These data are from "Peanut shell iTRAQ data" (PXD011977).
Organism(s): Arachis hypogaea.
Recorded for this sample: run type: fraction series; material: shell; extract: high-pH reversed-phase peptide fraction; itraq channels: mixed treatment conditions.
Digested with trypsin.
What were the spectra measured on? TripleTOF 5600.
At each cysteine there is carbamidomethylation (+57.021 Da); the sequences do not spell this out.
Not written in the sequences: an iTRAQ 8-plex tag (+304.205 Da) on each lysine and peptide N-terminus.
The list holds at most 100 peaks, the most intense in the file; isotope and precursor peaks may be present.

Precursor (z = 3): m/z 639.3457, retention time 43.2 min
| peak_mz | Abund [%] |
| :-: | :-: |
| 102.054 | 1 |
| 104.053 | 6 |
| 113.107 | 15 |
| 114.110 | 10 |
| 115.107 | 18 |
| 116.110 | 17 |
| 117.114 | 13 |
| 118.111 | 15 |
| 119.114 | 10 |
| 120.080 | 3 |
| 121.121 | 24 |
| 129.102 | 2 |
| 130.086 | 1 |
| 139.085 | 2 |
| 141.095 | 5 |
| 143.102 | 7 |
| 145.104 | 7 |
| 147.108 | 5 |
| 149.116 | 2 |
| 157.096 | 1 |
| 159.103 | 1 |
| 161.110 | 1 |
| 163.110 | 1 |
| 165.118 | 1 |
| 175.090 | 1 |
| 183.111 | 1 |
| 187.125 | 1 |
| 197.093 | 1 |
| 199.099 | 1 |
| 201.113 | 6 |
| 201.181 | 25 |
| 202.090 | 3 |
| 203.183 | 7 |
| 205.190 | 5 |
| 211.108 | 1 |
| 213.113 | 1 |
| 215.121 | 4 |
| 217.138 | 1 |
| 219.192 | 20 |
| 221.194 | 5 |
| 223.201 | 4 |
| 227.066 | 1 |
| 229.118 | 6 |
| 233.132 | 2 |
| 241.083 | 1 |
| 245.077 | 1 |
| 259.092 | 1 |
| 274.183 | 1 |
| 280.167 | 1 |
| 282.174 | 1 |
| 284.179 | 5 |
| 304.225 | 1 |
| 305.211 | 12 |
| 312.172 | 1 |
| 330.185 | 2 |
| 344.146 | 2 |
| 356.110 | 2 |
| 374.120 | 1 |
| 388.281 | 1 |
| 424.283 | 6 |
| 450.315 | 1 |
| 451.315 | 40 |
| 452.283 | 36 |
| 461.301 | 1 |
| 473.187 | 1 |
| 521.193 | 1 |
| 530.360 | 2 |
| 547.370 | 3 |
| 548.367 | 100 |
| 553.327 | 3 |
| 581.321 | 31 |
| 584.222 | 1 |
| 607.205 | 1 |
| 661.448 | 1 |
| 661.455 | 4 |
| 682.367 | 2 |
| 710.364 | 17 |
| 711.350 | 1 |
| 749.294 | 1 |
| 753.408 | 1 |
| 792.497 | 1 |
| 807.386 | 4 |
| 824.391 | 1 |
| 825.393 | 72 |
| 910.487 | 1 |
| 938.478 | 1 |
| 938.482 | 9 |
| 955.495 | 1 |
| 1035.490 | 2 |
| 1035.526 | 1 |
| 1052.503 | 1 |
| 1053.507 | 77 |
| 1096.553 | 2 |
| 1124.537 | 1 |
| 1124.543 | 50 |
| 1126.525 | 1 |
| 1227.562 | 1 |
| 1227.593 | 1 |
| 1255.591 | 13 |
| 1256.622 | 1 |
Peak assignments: 451.315 y1 +K, 548.367 y2 +P, 661.455 y3 +L, 792.497 y4 +M, 452.283 b1 +F, 581.321 b2 +E, 710.364 b3 +E, 825.393 b4 +D, 938.478 b5 +L, 1053.507 b6 +D, 1124.543 b7 +A, 1255.591 b8 +M, 530.360 y2-18, 807.386 b4-18, 1035.490 b6-18, 424.283 a1, 553.327 a2, 682.367 a3, 910.487 a5, 1096.553 a7, 1227.593 a8, 227.066 internal ED-18, 229.118 internal DL, 241.083 internal EE-18, 245.077 internal ED, 259.092 internal EE, 344.146 internal DLD, 356.110 internal EED-18, 374.120 internal EED, 473.187 internal EDLD, 102.054 immonium E, 104.053 immonium M, 305.211 intact tag, 113.107 reporter, 114.110 reporter, 115.107 reporter, 116.110 reporter, 117.114 reporter, 118.111 reporter, 119.114 reporter, 121.121 reporter
ID: FEEDLDAMLPK (prob. 99%)
Protein match: Formate dehydrogenase, mitochondrial (Ahy_A05g022553, A0A444Z225)
Position in protein: 242-252
Observed mass: 1915.015 Da
Order not fixed by the main ion series: none